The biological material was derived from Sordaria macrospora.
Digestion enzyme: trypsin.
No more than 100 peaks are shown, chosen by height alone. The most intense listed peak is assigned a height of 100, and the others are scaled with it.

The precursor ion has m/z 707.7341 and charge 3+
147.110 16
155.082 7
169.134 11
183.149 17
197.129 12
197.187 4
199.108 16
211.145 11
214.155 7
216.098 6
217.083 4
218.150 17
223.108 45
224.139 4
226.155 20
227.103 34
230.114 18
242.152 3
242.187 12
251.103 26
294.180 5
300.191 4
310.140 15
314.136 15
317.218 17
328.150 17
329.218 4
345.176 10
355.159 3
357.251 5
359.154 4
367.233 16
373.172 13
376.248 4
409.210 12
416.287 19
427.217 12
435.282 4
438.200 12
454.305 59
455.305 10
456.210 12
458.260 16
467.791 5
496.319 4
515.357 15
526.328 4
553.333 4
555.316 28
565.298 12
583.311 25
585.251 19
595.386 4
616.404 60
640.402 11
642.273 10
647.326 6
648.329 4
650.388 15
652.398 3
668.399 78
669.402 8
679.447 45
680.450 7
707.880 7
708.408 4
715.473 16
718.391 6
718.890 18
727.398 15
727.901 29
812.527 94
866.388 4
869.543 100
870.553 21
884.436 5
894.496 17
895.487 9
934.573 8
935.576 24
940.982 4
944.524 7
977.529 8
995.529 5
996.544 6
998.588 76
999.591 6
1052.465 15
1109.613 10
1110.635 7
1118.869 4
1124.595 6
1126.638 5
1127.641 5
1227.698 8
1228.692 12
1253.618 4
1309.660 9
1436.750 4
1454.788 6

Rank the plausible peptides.
IKSEPIPETQEGPVTVVVAK [confident]

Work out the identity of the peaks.
218.15,y_2
317.22,y_3
416.29,y_4
515.36,y_5
616.40,y_6
715.47,y_7
812.53,y_8
869.54,y_9
435.28,y_9++
998.59,y_10
1126.64,y_11
1227.70,y_12
727.40,y_14++
242.19,b_2
329.22,b_3
458.26,b_4
555.32,b_5
668.40,b_6
894.50,b_8
995.53,b_9
1309.66,b_12
300.19,y_3-NH3
1109.61,y_11-NH3
1436.75,y_14-NH3
718.39,y_14-H2O++
718.89,y_14-NH3++
650.39,b_6-H2O
977.53,b_9-H2O
640.40,a_6
155.08,GP internal
169.13,PV-CO internal
183.15,PI-CO internal
197.13,PV internal
199.11,EP-CO internal
211.15,PI internal
217.08,SE internal
227.10,EP internal
230.11,TQ internal
310.14,PET-H2O internal
314.14,SEP internal
328.15,PET internal
345.18,KSE internal
359.15,ETQ internal
427.22,SEPI internal
456.21,PETQ internal
585.25,PETQE internal
595.39,PVTVVV internal
642.27,PETQEG internal
669.40,b_6 isotope
870.55,y_9 isotope
999.59,y_10 isotope
1127.64,y_11 isotope
1228.69,y_12 isotope

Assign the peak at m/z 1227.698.
The signal at m/z 1227.698 is annotated y_12: the last 12 residues (TQEGPVTVVVAK), charge 1+.

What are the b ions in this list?
b2, b3, b4, b5, b6, b8, b9 and b12.